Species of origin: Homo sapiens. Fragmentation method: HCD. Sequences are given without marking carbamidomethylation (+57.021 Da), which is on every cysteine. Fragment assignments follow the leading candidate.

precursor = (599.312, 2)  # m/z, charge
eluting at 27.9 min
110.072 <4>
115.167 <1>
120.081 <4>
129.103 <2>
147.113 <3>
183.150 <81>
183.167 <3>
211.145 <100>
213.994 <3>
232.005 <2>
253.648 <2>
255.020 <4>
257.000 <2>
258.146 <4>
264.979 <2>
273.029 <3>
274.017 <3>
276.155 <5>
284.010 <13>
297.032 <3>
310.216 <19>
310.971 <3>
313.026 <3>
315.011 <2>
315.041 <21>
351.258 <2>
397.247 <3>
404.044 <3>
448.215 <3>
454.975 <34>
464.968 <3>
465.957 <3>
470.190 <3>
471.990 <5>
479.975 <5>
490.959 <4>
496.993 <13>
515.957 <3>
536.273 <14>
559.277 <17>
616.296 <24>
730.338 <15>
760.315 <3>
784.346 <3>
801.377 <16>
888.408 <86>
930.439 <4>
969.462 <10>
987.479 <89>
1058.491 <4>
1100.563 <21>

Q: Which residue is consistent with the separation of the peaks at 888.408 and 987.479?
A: Taking the difference yields 99.071, in agreement with valine (V), residue mass 99.068.

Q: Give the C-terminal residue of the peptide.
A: K, lysine.

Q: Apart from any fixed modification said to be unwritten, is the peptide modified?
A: No reportable modification.

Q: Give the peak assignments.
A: 147.113 is y1; 276.155 is y2; 559.277 is y5; 616.296 is y6; 730.338 is y7; 801.377 is y8; 888.408 is y9; 987.479 is y10; 1100.563 is y11; 211.145 is b2; 310.216 is b3; 397.247 is b4; 129.103 is y1-H2O; 258.146 is y2-H2O; 784.346 is y8-NH3; 969.462 is y10-H2O; 183.150 is a2

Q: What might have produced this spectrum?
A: PLVSANGPGEEK - 0.99

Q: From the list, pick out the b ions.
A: b2, b3 and b4.